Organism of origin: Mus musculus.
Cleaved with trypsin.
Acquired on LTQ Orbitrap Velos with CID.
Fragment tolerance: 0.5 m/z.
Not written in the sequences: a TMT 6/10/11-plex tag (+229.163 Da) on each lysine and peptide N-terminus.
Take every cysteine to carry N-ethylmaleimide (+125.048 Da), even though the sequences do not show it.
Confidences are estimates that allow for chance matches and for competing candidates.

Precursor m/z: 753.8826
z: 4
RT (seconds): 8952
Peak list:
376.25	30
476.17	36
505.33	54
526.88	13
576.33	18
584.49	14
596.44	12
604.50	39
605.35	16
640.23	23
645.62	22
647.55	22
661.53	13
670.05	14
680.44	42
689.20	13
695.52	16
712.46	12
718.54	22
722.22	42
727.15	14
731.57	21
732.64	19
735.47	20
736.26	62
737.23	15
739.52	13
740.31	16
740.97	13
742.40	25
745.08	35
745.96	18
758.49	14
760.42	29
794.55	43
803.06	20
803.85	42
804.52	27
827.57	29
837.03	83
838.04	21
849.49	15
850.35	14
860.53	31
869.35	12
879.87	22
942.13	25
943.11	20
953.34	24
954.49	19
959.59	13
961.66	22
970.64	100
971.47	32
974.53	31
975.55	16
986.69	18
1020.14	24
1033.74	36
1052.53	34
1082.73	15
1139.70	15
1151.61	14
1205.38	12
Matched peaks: 376.25 y1 +K, 505.33 y2 +E, 604.50 y3 +V, 735.47 y4 +M, 849.49 y5 +N, 803.06 y12^2, 860.53 y13^2 +D, 942.13 y14^2 +Y, 970.64 y15^2 +G, 1020.14 y16^2 +V, 584.49 b3 +ILQ, 758.49 b5 +SS, 974.53 b7 +SE, 959.59 b16^2, 1082.73 b18^2 +FV, 1139.70 b19^2 +N, 1205.38 b20^2 +M, 827.57 b6-18, 731.57 b12-18^2, 740.31 b12^2 or b5-18, 605.35 y3+i, 975.55 b7+i
Call: ILQSSSEVGYDAMLGDFVNMVEK + a sodium ion in place of a proton (+21.982 Da) (site open)
Assignment confidence: 0.90
Source protein: 60 kDa heat shock protein, mitochondrial (Hspd1, P63038)
Position in protein: 494-516
Protein's organism: Mus musculus